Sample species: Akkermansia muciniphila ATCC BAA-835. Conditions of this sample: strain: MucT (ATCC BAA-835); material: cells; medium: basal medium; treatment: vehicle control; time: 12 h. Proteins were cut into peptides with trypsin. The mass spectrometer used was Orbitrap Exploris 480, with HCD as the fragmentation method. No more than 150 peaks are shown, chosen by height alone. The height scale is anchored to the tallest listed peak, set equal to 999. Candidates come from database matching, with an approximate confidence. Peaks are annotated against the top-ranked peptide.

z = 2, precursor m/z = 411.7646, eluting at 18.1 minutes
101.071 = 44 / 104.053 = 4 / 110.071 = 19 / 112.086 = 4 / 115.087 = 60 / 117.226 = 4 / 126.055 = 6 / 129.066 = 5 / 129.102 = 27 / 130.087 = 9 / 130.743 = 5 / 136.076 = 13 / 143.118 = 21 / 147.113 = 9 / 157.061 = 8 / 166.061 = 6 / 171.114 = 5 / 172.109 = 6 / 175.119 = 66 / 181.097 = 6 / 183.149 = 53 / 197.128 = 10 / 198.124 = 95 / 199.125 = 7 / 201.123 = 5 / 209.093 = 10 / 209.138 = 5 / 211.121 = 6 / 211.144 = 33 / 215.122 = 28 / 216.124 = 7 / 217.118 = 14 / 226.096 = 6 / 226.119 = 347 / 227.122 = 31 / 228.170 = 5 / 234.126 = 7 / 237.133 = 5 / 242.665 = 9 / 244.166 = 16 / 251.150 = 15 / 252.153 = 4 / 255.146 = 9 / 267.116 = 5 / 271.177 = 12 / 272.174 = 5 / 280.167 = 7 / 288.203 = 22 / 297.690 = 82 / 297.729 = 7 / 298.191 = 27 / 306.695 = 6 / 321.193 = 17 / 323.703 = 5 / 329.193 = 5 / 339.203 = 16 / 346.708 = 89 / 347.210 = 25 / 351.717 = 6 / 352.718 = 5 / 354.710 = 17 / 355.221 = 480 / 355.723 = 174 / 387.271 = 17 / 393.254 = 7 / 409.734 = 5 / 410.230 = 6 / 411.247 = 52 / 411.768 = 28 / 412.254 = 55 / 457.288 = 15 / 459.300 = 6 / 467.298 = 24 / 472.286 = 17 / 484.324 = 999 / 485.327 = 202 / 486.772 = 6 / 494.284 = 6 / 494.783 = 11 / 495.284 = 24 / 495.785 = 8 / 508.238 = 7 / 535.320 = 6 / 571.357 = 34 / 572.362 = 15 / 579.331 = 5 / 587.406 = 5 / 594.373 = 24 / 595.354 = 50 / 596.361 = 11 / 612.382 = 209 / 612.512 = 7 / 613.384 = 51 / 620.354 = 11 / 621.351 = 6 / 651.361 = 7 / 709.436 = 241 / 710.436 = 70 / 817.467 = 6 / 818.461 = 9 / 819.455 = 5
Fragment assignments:
y1 +R	175.119
y2 +I	288.203
y3 +V	387.271
y4 +P	484.324
y4++	242.665
y5 +Q	612.382
y5++	306.695
y6 +P	709.436
y6++	355.221
b2 +LP	211.144
b3 +Q	339.203
b5 +PV	535.320
y2-NH3	271.177
y4-NH3	467.298
y5-NH3	595.354
y6-NH3++	346.708
b3-H2O	321.193
a2	183.149
internal PV	197.128
internal PQ-CO	198.124
internal PQ	226.119
immonium Q	101.071
immonium R-NH3	112.086
internal PQ-CO isotope	199.125
internal PQ isotope	227.122
y6-NH3++ isotope	347.210
y6++ isotope	355.723
y4 isotope	485.327
y5-NH3 isotope	596.361
y5 isotope	613.384
y6 isotope	710.436
Possible sequences:
- LPQPVIR (confidence 50%)
- IPQPVIR (confidence 50%)
These differ only by I and L, which have the same mass.
Precursor neutral mass: 821.515 Da